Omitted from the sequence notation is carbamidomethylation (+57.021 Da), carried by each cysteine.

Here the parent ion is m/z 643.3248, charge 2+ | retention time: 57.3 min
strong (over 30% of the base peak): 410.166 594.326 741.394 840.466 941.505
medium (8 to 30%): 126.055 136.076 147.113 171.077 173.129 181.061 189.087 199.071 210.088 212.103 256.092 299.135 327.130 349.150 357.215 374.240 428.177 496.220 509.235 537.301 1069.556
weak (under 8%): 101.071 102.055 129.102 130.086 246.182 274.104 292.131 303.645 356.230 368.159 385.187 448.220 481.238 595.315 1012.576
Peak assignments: 147.113 is y1 +K, 246.182 is y2 +V, 374.240 is y3 +Q, 537.301 is y4 +Y, 594.326 is y5 +G, 741.394 is y6 +F, 840.466 is y7 +V, 941.505 is y8 +T, 1069.556 is y10 +GA, 274.104 is b3 +ESG, 129.102 is y1-H2O, 130.086 is y1-NH3, 356.230 is y3-H2O, 357.215 is y3-NH3, 199.071 is b2-H2O, 256.092 is b3-H2O, 327.130 is b4-H2O, 428.177 is b5-H2O, 102.055 is a1, 189.087 is a2, 292.131 is int YQ, 349.150 is int GYQ, 368.159 is int FGY, 448.220 is int GYQV, 496.220 is int FGYQ, 101.071 is immonium Q, 136.076 is immonium Y
Suggested sequence: ESGATVFGYQVK (prob. 99%)
Modifications: none; Mass error: +0.0 ppm; Share of listed intensity explained: 70%; Backbone bonds with an ion: 10 of 11; Protein match: Glucose-1-phosphate thymidylyltransferase (rmlA, P95778); Species: Streptococcus mutans; Neutral mass: 1284.635 Da

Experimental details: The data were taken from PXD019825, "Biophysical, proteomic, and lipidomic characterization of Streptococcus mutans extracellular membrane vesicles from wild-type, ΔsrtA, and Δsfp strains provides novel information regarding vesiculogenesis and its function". Organism: Streptococcus mutans serotype C. Protease used: trypsin. Spectrometer: Q Exactive HF.